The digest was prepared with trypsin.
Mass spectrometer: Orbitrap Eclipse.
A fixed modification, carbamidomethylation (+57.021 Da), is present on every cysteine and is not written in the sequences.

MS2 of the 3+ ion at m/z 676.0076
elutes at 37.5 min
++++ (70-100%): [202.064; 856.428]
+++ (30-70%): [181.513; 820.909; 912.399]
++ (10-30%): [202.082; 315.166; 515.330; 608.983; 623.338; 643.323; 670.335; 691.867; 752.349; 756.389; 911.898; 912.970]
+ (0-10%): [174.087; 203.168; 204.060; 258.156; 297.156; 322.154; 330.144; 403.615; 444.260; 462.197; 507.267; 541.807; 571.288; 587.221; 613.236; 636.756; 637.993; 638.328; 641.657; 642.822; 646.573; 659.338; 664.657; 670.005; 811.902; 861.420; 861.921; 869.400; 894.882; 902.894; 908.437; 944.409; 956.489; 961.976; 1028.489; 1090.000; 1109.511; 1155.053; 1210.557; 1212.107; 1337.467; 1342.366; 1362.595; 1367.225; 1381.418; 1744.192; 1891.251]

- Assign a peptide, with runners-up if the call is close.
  {"NSLAEEHYRPQADILNR": 0.99}

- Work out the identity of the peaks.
  515.330 y4, 541.807 y9(2+), 623.338 y10(2+) +Y, 691.867 y11(2+) +H, 756.389 y12(2+) +E, 820.909 y13(2+) +E, 856.428 y14(2+) +A, 571.288 y14(3+), 912.970 y15(2+) +L, 608.983 y15(3+), 956.489 y16(2+) +S, 637.993 y16(3+), 202.082 b2 +NS, 315.166 b3 +L, 944.409 b8, 811.902 y13-H2O(2+), 297.156 b3-H2O, 174.087 a2, 670.005 prec-H2O(3+), 670.335 prec-NH3(3+), 638.328 y16(3+)+i